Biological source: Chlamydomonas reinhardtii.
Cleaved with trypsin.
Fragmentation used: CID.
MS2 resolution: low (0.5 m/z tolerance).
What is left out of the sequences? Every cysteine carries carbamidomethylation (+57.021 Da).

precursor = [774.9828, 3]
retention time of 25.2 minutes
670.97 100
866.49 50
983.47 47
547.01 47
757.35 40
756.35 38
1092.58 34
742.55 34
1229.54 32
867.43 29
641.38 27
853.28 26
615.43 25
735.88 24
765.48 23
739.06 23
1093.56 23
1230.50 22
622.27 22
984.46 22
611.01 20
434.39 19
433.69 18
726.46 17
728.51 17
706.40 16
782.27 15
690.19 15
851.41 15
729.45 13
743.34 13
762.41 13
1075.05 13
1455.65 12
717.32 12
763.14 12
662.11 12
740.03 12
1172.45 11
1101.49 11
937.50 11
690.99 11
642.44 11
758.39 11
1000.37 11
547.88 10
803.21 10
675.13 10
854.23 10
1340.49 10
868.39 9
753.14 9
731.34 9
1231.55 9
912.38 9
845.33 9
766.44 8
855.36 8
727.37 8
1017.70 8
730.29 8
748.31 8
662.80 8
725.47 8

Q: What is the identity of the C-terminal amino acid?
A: Arginine (R).

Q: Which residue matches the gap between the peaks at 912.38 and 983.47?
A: For a gap of 71.09, the match is alanine (A), with residue mass 71.04.

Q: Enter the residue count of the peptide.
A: It has 23 residues.

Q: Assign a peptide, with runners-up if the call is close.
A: KPAGEGADGEAPAGDFACGDCDR - firm

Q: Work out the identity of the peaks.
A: 622.27 (y5); 670.97 (y12^2+); 706.40 (y13^2+); 726.46 (b8); 727.37 (b8 isotope); 735.88 (b16^2+); 782.27 (y6); 851.41 (b18^2+); 853.28 (y7); 854.23 (y7 isotope); 912.38 (b10); 937.50 (b20^2+); 983.47 (b11); 984.46 (b11 isotope); 1000.37 (y8); 1017.70 (b21^2+); 1075.05 (b22^2+); 1172.45 (y10); 1340.49 (y12)

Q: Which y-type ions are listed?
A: y5, y6, y7, y8, y10, y12 and y13.

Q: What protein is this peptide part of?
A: C2H2-type domain-containing protein (CHLRE_03g152150v5, A8J2L0), residues 97 to 119.